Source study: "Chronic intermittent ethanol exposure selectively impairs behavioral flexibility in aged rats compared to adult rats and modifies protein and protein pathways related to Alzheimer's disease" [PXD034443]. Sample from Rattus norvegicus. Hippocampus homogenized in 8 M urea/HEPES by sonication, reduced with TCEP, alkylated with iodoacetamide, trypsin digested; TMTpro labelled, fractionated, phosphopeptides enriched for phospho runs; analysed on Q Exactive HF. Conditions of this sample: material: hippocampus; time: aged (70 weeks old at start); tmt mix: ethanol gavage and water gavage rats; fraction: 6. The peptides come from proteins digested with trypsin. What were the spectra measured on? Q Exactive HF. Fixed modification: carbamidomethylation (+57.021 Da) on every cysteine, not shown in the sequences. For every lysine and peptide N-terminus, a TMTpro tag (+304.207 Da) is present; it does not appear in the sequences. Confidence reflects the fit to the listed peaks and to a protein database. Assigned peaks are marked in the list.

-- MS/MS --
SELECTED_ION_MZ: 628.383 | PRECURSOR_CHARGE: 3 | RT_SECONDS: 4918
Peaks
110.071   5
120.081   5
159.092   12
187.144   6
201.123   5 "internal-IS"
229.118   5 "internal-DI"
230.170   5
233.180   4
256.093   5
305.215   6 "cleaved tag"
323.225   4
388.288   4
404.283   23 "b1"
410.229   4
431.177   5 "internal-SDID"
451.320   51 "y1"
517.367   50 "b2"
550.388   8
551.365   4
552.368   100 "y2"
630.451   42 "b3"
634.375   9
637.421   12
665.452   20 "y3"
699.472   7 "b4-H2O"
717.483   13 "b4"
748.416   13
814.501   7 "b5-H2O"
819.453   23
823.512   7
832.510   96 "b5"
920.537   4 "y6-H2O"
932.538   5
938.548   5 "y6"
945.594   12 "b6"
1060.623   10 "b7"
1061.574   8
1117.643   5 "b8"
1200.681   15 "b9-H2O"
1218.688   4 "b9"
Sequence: VIISDIDGTITK (prob. 0.99)
Monoisotopic mass: 1882.1272 Da
Explained intensity: 77%
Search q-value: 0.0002
Observed mass: 1882.127 Da
Order taken from the database: none
Likely co-fragmented peptide: SLENAIEWSVK/3 at m/z 628.70, with 550.388 is y2 | 634.375 is b3 | 637.421 is y3 | 748.416 is b4 | 819.453 is b5 | 932.538 is b6 | 1061.574 is b7